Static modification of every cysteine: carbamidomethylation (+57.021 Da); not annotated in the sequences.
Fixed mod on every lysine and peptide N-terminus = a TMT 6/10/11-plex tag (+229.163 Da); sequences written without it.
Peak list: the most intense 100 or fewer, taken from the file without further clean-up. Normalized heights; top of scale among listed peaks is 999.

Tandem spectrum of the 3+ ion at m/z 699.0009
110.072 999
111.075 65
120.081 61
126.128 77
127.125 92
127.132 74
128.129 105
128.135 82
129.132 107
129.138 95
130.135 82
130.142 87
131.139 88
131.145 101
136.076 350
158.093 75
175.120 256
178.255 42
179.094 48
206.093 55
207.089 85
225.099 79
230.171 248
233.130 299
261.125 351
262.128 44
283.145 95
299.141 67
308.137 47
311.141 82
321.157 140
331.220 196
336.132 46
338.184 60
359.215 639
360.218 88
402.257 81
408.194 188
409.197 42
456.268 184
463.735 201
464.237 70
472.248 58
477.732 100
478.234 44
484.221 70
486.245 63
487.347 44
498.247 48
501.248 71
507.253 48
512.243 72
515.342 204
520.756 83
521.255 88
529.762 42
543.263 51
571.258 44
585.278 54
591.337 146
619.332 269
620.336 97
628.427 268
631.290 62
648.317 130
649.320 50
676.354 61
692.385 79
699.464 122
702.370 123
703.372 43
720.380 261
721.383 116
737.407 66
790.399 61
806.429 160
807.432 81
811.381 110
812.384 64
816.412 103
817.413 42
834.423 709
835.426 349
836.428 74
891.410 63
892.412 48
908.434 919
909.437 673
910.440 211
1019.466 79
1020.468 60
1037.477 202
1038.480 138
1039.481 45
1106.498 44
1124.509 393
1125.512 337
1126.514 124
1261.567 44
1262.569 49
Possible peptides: {"EPYTNHSEPYFYYR": "confident, 99%"}
Modified residues: only the fixed ones
Elemental formula: C96[13C]4H132N21[15N]O28
Calculated mass: 2093.9686 Da
Mass error: +5.9 ppm
Share of listed intensity explained: 88%
Bond coverage: 13 of 13
Protein's organism: Desulfitobacterium hafniense
Observed mass: 2093.981 Da
Residues the ladder does not order: none
Peak labels: 110.072 H immonium | 908.434 y6 | 834.423 b5 | 909.437 y6 13C | 359.215 b1 | 1124.509 y8 | 261.125 PY internal | 136.076 Y immonium | 835.426 b5 13C | 1125.512 y8 13C | 233.130 PY-CO internal | 619.332 b3 | 720.380 b4 | 175.120 y1 | 230.171 cleaved tag | 910.440 y6 13C2 | 1037.477 y7 | 331.220 a1 | 408.194 PYF internal | 456.268 b2 | 806.429 a5 | 591.337 a3 | 321.157 y2-NH3 | 1038.480 y7 13C | 648.317 y4 | 1126.514 y8 13C2 | 702.370 b4-H2O | 721.383 b4 13C | 811.381 y5 | 129.132 reporter | 128.129 reporter | 816.412 b5-H2O | 131.145 reporter | 477.732 b6-NH3^2 | 620.336 b3 13C | 129.138 reporter | 283.145 YF-CO internal | 127.125 reporter | 360.218 b1 13C | 131.139 reporter | 521.255 b7-H2O^2 13C | 130.142 reporter | 207.089 HS-H2O internal | 520.756 b7-H2O^2 | 128.135 reporter | 130.135 reporter | 311.141 YF internal | 807.432 a5 13C | 1019.466 y7-H2O | 225.099 HS internal | 692.385 a4 | 126.128 reporter | 158.093 y1-NH3 | 127.132 reporter | 836.428 b5 13C2 | 501.248 y3 | 484.221 y3-NH3 | 111.075 H immonium 13C | 812.384 y5 13C | 891.410 y6-NH3 | 486.245 b6^2 | 631.290 y9^2 | 120.081 F immonium | 1020.468 y7-H2O 13C | 338.184 y2 | 585.278 b8-H2O^2 | 649.320 y4 13C | 1262.569 y9 13C | 892.412 y6-NH3 13C | 1039.481 y7 13C2 | 478.234 b6-NH3^2 13C | 1261.567 y9 | 571.258 PYFY internal | 262.128 PY internal 13C | 1106.498 y8-H2O | 703.372 b4-H2O 13C | 409.197 PYF internal 13C | 529.762 b7^2 | 817.413 b5-H2O 13C

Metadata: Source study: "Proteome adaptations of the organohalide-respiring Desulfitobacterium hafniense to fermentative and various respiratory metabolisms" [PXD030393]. The sample analysed here came from Desulfitobacterium hafniense DCB-2. Sample details: strain: DCB-2; material: cells; extract: OFF-Gel peptide fraction; fraction: 05. Proteolysis was carried out with trypsin. Tandem mass spectra were obtained on Orbitrap Fusion Lumos by means of HCD fragmentation.